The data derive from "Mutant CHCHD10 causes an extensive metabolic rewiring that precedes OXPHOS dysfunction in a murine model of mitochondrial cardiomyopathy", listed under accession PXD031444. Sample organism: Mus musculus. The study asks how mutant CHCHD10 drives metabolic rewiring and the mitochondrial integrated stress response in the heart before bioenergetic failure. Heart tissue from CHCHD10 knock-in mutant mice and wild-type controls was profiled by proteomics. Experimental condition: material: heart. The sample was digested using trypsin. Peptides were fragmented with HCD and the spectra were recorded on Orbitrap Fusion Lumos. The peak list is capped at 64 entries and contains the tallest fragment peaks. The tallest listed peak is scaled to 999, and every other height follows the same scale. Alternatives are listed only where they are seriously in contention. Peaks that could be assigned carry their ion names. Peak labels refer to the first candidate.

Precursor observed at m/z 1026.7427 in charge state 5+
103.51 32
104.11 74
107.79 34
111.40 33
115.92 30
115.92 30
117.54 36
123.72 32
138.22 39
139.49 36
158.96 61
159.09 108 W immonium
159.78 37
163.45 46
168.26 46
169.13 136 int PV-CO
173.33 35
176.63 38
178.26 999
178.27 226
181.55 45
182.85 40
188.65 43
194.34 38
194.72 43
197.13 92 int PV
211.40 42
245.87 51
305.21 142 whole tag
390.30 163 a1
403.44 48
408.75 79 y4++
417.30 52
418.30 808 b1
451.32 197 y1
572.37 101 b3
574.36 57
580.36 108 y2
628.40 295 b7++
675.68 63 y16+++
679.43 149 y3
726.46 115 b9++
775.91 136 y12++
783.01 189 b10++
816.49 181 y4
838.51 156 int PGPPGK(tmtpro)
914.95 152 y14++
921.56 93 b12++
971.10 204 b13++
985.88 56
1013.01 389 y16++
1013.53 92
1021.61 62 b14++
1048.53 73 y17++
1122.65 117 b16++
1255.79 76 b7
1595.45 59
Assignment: (tmtpro)-IPGPPGK(tmtpro)PVIYNVTSDGMSLTWDAPVYDGGSEVTGFHVEK(tmtpro)
Confidence: probable
Formula: C215[13C]21H361N49[15N]6O69S
Calculated monoisotopic mass: 5128.6677 Da
Precursor error: +1.8 ppm
Explained intensity: 63%
Bond coverage: 17 of 39
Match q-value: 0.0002
From protein: Titin (Ttn, A2ASS6)
Protein positions: 29545-29584
Species: Mus musculus
Order not shown by the fragments: P2-G3, P4-K7, P8-V9, Y11-N12, S15-D16, G17-D23, P25-V26, Y27-D28, G29-F36